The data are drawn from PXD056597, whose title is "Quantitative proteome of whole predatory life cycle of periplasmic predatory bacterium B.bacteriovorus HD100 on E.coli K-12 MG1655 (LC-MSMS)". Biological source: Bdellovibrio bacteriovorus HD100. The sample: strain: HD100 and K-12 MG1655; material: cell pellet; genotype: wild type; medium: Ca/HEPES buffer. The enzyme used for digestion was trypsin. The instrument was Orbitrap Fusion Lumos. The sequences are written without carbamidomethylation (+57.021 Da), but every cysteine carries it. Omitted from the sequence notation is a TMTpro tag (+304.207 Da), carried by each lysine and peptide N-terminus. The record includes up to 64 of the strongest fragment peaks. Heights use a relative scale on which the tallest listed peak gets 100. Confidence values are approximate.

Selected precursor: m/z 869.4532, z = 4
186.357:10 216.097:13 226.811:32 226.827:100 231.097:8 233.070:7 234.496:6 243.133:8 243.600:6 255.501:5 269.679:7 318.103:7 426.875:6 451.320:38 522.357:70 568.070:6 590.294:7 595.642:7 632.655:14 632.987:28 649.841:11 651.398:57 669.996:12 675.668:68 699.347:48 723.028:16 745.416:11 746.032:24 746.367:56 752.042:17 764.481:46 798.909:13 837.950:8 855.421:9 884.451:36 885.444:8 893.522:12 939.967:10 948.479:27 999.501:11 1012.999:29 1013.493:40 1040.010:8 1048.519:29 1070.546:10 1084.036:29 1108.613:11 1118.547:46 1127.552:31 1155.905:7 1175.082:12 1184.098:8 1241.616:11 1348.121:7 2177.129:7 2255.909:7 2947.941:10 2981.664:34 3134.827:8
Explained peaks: [(451.320, "y1 +K"), (522.357, "y2 +A"), (651.398, "y3 +E"), (764.481, "y4 +L"), (893.522, "y5 +E"), (1108.613, "y7 +NT"), (2177.129, "y18"), (649.841, "b9++"), (884.451, "b14++"), (948.479, "b15++ +Q"), (632.655, "b15+++"), (1012.999, "b16++ +E"), (675.668, "b16+++"), (1048.519, "b17++ +A"), (699.347, "b17+++"), (1084.036, "b18++ +A"), (723.028, "b18+++"), (1127.552, "b19++ +S"), (752.042, "b19+++"), (1184.098, "b20++ +I"), (939.967, "b15-NH3++"), (1040.010, "b17-NH3++"), (1118.547, "b19-H2O++"), (1175.082, "b20-H2O++"), (216.097, "int NT"), (231.097, "int ET"), (243.133, "int EL"), (632.987, "b15+++ iso1"), (1013.493, "b16++ iso1")]
Peptide: TQGEGHEVRPAETAQEAASINTELEAK
Chance of being right: 0.99
Mods: only the fixed ones | Intensity explained: 63% | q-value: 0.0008 | Protein match: ABC-type multidrug transporter with fused ATPase and permease domains (Bd2583, Q6MK31) | Residues: 615-641